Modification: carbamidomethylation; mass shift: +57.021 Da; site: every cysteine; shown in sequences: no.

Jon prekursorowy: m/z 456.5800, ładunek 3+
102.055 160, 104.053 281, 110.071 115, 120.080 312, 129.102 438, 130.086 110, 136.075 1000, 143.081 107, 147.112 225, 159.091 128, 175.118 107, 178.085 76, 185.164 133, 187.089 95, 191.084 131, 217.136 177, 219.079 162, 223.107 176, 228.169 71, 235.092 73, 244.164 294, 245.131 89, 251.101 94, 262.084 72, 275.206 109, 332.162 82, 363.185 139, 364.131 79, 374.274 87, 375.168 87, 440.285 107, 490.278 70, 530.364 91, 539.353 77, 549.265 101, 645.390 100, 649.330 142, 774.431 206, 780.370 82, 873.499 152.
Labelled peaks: y1 (147.112); y2 (275.206); y3 (374.274); y5 (530.364); y6 (645.390); y7 (774.431); y8 (873.499); b2 (251.101); y1-H2O (129.102); y1-NH3 (130.086); b3-H2O (364.131); a2 (223.107); SM-CO internal (191.084); ML-CO internal (217.136); SM internal (219.079); VK internal (228.169); ML internal (245.131); SML internal (332.162); Imm-E (102.055); Imm-M (104.053); Imm-Y (136.075)
Assignment: YSMLVEDGVVKK
Match probability: 0.99
Molecular formula: C61H102N14O19S | Share of listed intensity explained: 63% | Source protein: Peroxiredoxin-5 (PRDX5, G0T336) | Order not shown by the fragments: Y1-S2, M3-L4, G8-V9

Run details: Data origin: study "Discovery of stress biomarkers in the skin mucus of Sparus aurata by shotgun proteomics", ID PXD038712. Sampled organism(s): Sparus aurata. The sample: material: skin mucus; treatment: hypoxia. Digestion enzyme: trypsin. Acquired on Q Exactive.